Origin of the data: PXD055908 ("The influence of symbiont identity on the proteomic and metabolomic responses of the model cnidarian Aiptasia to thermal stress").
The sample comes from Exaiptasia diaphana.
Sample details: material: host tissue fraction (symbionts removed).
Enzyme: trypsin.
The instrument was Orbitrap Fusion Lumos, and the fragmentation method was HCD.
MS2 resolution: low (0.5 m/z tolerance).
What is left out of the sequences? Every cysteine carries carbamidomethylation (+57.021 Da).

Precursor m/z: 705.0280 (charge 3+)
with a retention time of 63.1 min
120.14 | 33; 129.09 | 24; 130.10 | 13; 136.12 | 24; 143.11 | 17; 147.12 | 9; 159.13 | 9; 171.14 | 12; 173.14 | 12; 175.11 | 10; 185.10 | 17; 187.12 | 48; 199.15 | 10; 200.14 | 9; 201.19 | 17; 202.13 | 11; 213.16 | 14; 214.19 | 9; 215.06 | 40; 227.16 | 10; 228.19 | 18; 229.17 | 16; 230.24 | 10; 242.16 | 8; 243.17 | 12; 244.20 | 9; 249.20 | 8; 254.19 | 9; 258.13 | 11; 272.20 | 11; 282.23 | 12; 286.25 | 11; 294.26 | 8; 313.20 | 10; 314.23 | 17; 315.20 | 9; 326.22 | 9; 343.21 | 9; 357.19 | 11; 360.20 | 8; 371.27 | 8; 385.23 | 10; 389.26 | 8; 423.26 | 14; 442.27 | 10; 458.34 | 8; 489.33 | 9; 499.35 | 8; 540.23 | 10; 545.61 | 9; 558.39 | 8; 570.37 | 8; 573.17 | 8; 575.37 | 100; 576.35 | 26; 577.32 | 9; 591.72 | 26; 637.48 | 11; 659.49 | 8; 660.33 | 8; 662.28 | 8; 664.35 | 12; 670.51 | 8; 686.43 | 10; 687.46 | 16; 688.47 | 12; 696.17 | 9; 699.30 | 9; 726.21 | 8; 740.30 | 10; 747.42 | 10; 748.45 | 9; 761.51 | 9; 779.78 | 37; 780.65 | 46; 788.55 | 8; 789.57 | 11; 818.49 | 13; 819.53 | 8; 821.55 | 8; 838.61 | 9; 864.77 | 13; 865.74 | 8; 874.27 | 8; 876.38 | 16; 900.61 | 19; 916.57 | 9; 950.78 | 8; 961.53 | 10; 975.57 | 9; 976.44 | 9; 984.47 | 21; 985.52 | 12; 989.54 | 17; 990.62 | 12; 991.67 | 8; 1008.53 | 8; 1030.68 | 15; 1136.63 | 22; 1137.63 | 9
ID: DVVAGIPSTHFLDADPGFVR
Probability correct: 99%
PTMs: none | Molecular formula: C96H145N25O29 | Calculated monoisotopic mass: 2112.0640 Da | Mass error: -0.9 ppm | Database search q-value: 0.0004 | Protein: SGNH hydrolase-type esterase domain-containing protein (A0A913XQH1) | Protein's organism: Exaiptasia diaphana | Precursor neutral mass: 2112.062 Da | Order not shown by the fragments: D1-V2, P7-T9, A14-D15, G17-V19
Fragment ions: {"175.11": "y1", "575.37": "y5", "761.51": "y7", "876.38": "y8", "989.54": "y9", "1136.63": "y10", "637.48": "y11^2", "779.78": "y14^2", "900.61": "y17^2", "215.06": "b2", "314.23": "b3", "385.23": "b4", "442.27": "b5", "489.33": "b10^2", "818.49": "b16^2", "558.39": "y5-17", "187.12": "a2", "286.25": "a3", "120.14": "F immonium", "576.35": "y5 isotope", "990.62": "y9 isotope", "1137.63": "y10 isotope"}